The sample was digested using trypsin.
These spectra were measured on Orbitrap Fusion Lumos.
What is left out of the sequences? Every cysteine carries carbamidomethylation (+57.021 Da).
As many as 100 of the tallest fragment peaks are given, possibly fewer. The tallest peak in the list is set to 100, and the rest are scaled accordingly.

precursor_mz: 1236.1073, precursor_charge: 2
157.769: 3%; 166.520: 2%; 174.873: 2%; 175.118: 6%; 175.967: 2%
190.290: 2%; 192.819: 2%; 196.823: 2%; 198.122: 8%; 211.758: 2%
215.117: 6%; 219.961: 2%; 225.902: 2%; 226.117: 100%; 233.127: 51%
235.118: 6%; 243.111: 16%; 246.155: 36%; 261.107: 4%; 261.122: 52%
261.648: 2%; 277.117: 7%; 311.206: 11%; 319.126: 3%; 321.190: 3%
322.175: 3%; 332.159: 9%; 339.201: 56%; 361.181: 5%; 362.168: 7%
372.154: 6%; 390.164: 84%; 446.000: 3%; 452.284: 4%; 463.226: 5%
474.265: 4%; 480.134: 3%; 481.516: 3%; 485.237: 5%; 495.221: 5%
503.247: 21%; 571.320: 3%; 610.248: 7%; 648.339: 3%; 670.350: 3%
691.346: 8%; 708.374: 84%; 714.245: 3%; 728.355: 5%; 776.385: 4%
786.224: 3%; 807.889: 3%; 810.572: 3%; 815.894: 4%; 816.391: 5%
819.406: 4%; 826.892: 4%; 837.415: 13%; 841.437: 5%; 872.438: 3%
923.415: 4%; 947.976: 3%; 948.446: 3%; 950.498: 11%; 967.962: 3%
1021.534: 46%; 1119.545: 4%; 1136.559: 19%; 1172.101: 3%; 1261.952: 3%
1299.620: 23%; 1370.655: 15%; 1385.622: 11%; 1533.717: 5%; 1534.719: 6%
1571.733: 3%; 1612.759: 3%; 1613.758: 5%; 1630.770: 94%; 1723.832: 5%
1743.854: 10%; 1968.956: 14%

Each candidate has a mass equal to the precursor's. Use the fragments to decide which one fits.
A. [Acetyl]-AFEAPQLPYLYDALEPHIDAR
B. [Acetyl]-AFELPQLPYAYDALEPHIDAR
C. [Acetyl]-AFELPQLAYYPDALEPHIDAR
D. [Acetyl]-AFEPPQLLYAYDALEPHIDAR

B
Ion matches (b and y): 12 for A, 22 for B, 19 for C and 14 for D.

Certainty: 0.99
Peak annotations:
175.118,y1+
198.122,int(PQ-CO)
226.117,int(PQ)
233.127,a2+
235.118,int(PH)
243.111,b2-H2O+
246.155,y2+
261.122,b2+
277.117,int(FE)
332.159,int(PYA)
339.201,int(LPQ)
361.181,y3+
362.168,a3+
372.154,b3-H2O+
390.164,b3+
452.284,int(LPQL)
463.226,int(PHID)
474.265,y4+
485.237,b4-H2O+
495.221,int(PYAY)
503.247,b4+
610.248,int(PYAYD)
670.350,int(PQLPYA)
691.346,y6-NH3+
708.374,y6+
728.355,b6+
815.894,y14++
816.391,y14++ iso1
819.406,y7-H2O+
837.415,y7+
841.437,b7+
872.438,y15++
950.498,y8+
1021.534,y9+
1119.545,y10-NH3+
1136.559,y10+
1299.620,y11+
1370.655,y12+
1533.717,y13+
1534.719,y13+ iso1
1612.759,y14-H2O+
1613.758,y14-NH3+
1630.770,y14+
1743.854,y15+
1968.956,y17+